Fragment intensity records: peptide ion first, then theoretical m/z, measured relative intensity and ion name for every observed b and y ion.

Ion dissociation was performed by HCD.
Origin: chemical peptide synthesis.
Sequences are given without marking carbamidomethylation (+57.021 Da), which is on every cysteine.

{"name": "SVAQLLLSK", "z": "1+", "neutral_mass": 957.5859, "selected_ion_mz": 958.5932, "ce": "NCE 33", "peak_mz": [147.113, 187.108, 234.145, 258.145, 347.229, 386.203, 460.313, 499.287, 573.397, 612.372, 701.456, 725.456, 772.493, 812.488], "height": [8, 31, 24, 19, 32, 68, 57, 100, 32, 49, 12, 13, 20, 5], "label": ["y1", "b2", "y2", "b3", "y3", "b4", "y4", "b5", "y5", "b6", "y6", "b7", "y7", "b8"]}

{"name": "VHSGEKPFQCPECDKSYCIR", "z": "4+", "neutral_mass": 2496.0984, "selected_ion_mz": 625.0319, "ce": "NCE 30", "peak_mz": [237.135, 324.167, 413.716, 448.234, 551.244, 585.772, 588.250, 611.297, 615.766, 663.299, 664.292, 698.329, 698.819, 725.320, 744.307, 754.331, 826.424, 881.871, 930.397, 1101.482, 1327.577], "height": [57, 6, 3, 5, 8, 6, 7, 10, 17, 9, 19, 28, 5, 10, 14, 100, 5, 7, 33, 5, 7], "label": ["b2", "b3", "y6²⁺", "y3", "y8²⁺", "b10²⁺", "y13³⁺", "y4", "y9²⁺", "y15³⁺", "y10²⁺", "y5", "b12²⁺", "y17³⁺", "y11²⁺", "y18³⁺", "y6", "y13²⁺", "y14²⁺", "y8", "y10"]}

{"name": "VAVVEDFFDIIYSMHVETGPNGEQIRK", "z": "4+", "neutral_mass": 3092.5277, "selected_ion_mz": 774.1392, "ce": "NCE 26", "peak_mz": [147.113, 171.113, 270.181, 303.214, 365.714, 369.250, 416.298, 471.262, 488.923, 498.292, 499.773, 532.603, 544.357, 550.296, 561.614, 613.319, 614.818, 615.969, 653.663, 664.352, 673.399, 691.358, 729.700, 730.421, 732.881, 760.388, 778.723, 798.402, 827.746, 841.918, 844.464, 866.088, 907.456, 909.102, 923.449, 941.516, 942.125, 975.148, 979.991, 998.538, 998.827, 1022.483, 1036.533, 1094.047, 1099.585, 1135.567, 1167.581, 1228.628, 1241.115, 1248.651, 1298.629, 1327.696, 1363.150, 1412.684, 1464.755, 1682.828, 1845.891], "height": [2, 100, 95, 3, 1, 16, 1, 6, 1, 7, 6, 1, 4, 6, 2, 4, 6, 6, 9, 5, 1, 6, 12, 2, 13, 4, 21, 9, 14, 30, 2, 21, 2, 36, 75, 4, 25, 6, 73, 5, 2, 3, 26, 47, 4, 2, 37, 6, 10, 1, 19, 2, 11, 2, 1, 1, 1], "label": ["y1", "b2", "b3", "y2", "y6²⁺", "b4", "y3", "y8²⁺", "y13³⁺", "b5", "y9²⁺", "y14³⁺", "y4", "y10²⁺", "y15³⁺", "b6", "y11²⁺", "y16³⁺", "y17³⁺", "y12²⁺", "y5", "y18³⁺", "y19³⁺", "y6", "y13²⁺", "b7", "y20³⁺", "y14²⁺", "y21³⁺", "y15²⁺", "y7", "y22³⁺", "b8", "y23³⁺", "y16²⁺", "y8", "y24³⁺", "y25³⁺", "y17²⁺", "y9", "y26³⁺", "b9", "y18²⁺", "y19²⁺", "y10", "b10", "y20²⁺", "y11", "y21²⁺", "b11", "y22²⁺", "y12", "y23²⁺", "y24²⁺", "y13", "y15", "y16"]}

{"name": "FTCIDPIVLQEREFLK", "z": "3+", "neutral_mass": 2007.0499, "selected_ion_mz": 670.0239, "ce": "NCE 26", "peak_mz": [147.113, 249.123, 260.197, 346.708, 407.265, 409.154, 522.238, 531.801, 536.308, 581.335, 637.265, 637.877, 686.403, 692.409, 743.917, 800.459, 821.452, 847.402, 880.474, 930.998, 931.479, 949.510, 1062.594, 1161.663, 1371.799, 1486.826], "height": [3, 18, 2, 1, 1, 6, 2, 1, 1, 4, 2, 1, 58, 2, 50, 46, 2, 1, 100, 21, 18, 2, 5, 2, 2, 1], "label": ["y1", "b2", "y2", "y5²⁺", "y3", "b3", "b4", "y8²⁺", "y4", "y9²⁺", "b5", "y10²⁺", "y11²⁺", "y5", "y12²⁺", "y13²⁺", "y6", "b7", "y14²⁺", "y15²⁺", "b15²⁺", "y7", "y8", "y9", "y11", "y12"]}